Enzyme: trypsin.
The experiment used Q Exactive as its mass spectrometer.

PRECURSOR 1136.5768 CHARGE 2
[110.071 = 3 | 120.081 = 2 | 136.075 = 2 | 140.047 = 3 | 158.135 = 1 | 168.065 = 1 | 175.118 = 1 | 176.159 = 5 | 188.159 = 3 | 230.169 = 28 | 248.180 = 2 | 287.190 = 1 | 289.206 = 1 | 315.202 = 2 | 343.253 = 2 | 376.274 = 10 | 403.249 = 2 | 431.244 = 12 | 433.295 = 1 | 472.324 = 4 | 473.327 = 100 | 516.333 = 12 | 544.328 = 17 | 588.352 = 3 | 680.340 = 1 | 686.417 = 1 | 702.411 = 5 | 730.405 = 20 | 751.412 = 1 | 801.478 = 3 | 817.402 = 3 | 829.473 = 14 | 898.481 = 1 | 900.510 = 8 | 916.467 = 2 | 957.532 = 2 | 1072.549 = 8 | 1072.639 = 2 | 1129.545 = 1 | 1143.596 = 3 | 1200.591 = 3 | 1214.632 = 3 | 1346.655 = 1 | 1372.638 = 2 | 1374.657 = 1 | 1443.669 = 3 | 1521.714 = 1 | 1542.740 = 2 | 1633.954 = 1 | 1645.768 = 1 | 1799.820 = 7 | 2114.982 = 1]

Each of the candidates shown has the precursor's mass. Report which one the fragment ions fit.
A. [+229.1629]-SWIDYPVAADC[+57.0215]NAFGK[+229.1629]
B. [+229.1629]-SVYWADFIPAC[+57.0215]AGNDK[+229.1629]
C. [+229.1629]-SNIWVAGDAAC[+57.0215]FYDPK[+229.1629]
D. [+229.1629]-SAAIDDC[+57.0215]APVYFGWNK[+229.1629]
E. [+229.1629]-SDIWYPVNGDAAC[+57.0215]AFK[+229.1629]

C; [+229.1629]-SNIWVAGDAAC[+57.0215]FYDPK[+229.1629].

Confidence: 99%
Ion assignments:
ion	m/z
y2	473.327
cleaved tag	230.169
b4	730.405
b3	544.328
b5	829.473
b2	431.244
a3	516.333
y1	376.274
b6	900.510
b8	1072.549
b14	1799.820
a4	702.411
y11	1443.669
y8	1200.591
b9	1143.596
y3	588.352
b10	1214.632
a5	801.478
immonium F	120.081
y10	1372.638
b7	957.532
a2	403.249
immonium Y	136.075
y12	1542.740
y4	751.412
b11	1374.657
y7	1129.545
y5	898.481
a1	289.206